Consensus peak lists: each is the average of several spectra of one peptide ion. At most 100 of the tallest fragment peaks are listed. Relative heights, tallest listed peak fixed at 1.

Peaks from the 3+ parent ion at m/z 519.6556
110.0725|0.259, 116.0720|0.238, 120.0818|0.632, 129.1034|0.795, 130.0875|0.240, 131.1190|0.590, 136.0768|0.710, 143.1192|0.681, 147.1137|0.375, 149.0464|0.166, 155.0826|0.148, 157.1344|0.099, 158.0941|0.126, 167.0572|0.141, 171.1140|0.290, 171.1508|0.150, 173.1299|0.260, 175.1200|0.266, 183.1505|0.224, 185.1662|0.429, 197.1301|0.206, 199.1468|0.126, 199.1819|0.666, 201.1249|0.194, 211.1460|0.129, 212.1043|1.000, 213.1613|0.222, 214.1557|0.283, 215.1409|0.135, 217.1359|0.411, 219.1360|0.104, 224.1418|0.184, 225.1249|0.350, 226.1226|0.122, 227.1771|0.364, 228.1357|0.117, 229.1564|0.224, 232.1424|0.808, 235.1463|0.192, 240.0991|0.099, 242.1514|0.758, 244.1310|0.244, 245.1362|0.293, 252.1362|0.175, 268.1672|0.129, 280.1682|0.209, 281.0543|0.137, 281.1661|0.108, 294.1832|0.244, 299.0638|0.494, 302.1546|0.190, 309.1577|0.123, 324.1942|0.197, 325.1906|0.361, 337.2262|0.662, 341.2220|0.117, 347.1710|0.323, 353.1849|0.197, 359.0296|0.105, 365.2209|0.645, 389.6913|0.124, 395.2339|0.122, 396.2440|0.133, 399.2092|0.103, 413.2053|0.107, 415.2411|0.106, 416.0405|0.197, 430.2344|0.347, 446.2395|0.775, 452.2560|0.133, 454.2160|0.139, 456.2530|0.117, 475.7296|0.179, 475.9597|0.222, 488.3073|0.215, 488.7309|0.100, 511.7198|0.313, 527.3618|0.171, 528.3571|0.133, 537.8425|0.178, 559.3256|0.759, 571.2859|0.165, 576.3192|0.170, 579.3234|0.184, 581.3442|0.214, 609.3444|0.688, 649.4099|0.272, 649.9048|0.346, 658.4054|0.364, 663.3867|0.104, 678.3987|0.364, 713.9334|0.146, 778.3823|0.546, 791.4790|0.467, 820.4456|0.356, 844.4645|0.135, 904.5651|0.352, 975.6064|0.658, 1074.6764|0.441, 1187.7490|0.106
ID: LQQLVALLVRFEK
Match confidence: 99%
PTMs: none
Formula: C73H125N19O18
Matched intensity: 28%
Cleavages seen: 9 of 12
Protein's organism: Escherichia coli
Annotated peaks:
| m/z | ion |
|---|---|
| 120.0818 | Imm-F |
| 129.1034 | y1-H2O |
| 130.0875 | y1-NH3 |
| 147.1137 | y1 |
| 214.1557 | a2 |
| 224.1418 | b2-H2O |
| 225.1249 | b2-NH3 |
| 242.1514 | b2 |
| 281.1661 | y4-H2O 2+ |
| 341.2220 | QLV internal |
| 353.1849 | b3-NH3 |
| 396.2440 | y6 2+ |
| 488.3073 | y8 2+ |
| 537.8425 | y9 2+ |
| 579.3234 | y4 |
| 649.4099 | y11-H2O 2+ |
| 649.9048 | y11-NH3 2+ |
| 658.4054 | y11 2+ |
| 678.3987 | y5 |
| 713.9334 | y12-NH3 2+ |
| 791.4790 | y6 |
| 904.5651 | y7 |
| 975.6064 | y8 |
| 1074.6764 | y9 |
| 1187.7490 | y10 |

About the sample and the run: The sample comes from Escherichia coli. Fragmentation mode: HCD.